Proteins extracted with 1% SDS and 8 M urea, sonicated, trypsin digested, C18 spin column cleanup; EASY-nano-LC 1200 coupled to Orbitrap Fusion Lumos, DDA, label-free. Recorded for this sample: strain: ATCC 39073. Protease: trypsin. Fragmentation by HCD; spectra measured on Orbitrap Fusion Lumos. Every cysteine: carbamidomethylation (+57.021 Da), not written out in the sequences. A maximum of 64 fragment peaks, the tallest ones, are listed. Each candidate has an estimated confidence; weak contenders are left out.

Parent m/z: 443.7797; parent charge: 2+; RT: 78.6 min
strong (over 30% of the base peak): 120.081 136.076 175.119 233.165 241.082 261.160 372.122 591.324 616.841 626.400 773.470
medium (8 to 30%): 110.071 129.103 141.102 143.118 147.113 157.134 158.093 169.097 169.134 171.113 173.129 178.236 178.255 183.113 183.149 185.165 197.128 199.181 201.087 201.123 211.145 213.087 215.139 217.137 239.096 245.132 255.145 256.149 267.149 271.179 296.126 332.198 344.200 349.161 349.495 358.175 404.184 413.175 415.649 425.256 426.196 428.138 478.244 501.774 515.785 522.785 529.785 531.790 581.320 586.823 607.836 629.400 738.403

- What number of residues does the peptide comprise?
  Residues: 8.

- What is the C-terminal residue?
  Arginine, symbol R.

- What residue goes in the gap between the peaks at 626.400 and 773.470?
  Subtraction gives 147.070, which matches the residue mass of phenylalanine (F) (147.068).

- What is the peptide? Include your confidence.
  IFALPGLR, 0.85

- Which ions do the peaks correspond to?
  120.081: F immonium
158.093: y1-NH3
175.119: y1
233.165: a2
261.160: b2
271.179: y2-NH3
332.198: b3
425.256: y4-NH3
626.400: y6
773.470: y7

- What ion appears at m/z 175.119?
  m/z 175.119 is y1: the last residue (R), charge 1+.